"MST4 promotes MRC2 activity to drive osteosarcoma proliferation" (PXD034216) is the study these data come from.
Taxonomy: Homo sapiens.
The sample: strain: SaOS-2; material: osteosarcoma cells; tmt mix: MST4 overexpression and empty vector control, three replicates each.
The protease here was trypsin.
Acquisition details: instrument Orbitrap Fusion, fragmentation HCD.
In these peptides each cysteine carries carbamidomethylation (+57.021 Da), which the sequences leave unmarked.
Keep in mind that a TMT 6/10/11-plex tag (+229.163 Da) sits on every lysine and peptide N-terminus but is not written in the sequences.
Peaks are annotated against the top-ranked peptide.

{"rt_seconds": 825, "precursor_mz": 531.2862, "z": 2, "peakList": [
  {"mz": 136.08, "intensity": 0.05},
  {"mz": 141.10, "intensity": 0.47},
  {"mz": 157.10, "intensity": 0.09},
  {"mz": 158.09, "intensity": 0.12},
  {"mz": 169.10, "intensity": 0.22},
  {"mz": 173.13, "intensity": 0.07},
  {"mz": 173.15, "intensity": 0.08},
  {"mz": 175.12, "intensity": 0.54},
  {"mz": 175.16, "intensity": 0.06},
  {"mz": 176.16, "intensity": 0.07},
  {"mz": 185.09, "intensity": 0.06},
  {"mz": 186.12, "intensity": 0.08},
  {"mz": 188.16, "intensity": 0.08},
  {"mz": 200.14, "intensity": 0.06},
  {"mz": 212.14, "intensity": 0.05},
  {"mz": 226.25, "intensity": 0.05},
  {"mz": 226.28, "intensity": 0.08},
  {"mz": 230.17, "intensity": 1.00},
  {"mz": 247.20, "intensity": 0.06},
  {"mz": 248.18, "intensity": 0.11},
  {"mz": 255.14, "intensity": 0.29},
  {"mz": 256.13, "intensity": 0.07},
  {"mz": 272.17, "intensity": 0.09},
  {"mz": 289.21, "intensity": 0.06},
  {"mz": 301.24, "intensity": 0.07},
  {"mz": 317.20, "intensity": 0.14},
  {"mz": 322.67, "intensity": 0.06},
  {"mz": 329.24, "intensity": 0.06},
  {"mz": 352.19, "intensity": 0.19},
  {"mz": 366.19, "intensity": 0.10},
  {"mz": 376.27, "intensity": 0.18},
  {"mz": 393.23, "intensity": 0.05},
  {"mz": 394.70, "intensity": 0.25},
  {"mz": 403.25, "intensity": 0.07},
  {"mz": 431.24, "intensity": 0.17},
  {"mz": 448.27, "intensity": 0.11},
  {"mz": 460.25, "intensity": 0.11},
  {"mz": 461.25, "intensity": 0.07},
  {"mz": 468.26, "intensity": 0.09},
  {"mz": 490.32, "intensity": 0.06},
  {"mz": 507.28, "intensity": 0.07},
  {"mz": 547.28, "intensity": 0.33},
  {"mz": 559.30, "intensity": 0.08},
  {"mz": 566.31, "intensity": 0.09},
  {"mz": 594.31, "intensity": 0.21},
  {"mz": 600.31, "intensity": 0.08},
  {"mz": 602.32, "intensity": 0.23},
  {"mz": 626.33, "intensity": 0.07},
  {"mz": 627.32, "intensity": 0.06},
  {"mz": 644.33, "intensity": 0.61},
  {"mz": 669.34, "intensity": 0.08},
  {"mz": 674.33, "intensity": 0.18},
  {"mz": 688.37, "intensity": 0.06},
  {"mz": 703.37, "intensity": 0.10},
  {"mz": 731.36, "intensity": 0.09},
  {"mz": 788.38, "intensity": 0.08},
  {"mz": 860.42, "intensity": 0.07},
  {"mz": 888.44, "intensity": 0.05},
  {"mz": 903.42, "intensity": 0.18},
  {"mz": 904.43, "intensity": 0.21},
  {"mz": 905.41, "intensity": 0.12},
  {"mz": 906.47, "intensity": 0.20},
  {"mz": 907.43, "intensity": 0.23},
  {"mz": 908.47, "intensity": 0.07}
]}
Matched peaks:
ion	m/z
y1	175.12
y4	468.26
y6	669.34
b1	393.23
b2	507.28
b3	594.31
b4	731.36
b4²⁺	366.19
b5	788.38
b5²⁺	394.70
y1-NH3	158.09
a3	566.31
a4	703.37
imm Y	136.08
tag ion	230.17
Likeliest peptide: YNSHGVR, probability 0.99
Mods: only the fixed ones
Share of listed intensity explained: 32%
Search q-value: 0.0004
Source protein: Nucleoporin NUP188 (NUP188, Q5SRE5)
Protein positions: 723-729
Taxon: Homo sapiens
Precursor neutral mass: 1060.558 Da